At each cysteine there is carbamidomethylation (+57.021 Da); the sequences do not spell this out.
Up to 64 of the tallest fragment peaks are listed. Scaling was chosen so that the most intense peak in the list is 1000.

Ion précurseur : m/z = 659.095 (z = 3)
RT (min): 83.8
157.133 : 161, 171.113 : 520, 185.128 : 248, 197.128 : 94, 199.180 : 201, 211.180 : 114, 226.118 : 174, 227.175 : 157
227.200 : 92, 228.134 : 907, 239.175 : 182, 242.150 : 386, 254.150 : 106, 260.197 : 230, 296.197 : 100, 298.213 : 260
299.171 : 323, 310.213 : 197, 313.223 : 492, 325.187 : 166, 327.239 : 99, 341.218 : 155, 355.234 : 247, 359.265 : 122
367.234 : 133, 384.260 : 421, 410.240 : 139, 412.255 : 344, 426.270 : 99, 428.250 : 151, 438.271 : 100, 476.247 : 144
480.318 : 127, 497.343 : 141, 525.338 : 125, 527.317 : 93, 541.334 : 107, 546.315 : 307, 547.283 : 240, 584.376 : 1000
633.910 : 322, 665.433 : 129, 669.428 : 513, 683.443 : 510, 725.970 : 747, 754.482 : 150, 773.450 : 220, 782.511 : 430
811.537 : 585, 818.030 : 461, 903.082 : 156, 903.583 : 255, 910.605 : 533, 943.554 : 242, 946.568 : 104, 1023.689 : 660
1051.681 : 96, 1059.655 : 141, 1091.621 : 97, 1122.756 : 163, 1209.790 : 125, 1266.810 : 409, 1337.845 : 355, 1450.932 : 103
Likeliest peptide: GLGLAIIAGSVLVKVPQVLK [0.99]
PTMs: none | Elemental formula: C93H167N23O23 | Bond coverage: 16 of 19 | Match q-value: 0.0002 | Precursor neutral mass: 1974.263 Da | Order not shown by the fragments: G1-L2, P16-Q17, L19-K20
Identified fragments: {"260.197": "y2", "359.265": "y3", "584.376": "y5", "683.443": "y6", "811.537": "y7", "910.605": "y8", "1023.689": "y9", "1122.756": "y10", "1209.790": "y11", "1266.810": "y12", "633.910": "y12 2+", "1337.845": "y13", "669.428": "y13 2+", "1450.932": "y14", "725.970": "y14 2+", "782.511": "y15 2+", "818.030": "y16 2+", "903.082": "y18 2+", "171.113": "b2", "228.134": "b3", "341.218": "b4", "412.255": "b5", "525.338": "b6", "313.223": "a4", "384.260": "a5", "497.343": "a6", "157.133": "int(LA-CO)", "185.128": "int(LA)", "197.128": "int(VP)", "199.180": "int(II-CO)", "226.118": "int(PQ)", "227.175": "int(II)", "242.150": "int(GLA)", "298.213": "int(LAI)", "325.187": "int(VPQ)", "327.239": "int(VKV)", "355.234": "int(LGLA)", "438.271": "int(PQVL)", "903.583": "y18 2+ isotope"}

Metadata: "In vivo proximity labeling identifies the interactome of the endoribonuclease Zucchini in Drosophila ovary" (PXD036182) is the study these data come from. Sample: Drosophila melanogaster. Sample details: material: ovary; extract: streptavidin-enriched biotinylated peptides. Proteins were cut into peptides with trypsin. Spectra were recorded on Orbitrap Eclipse using HCD fragmentation.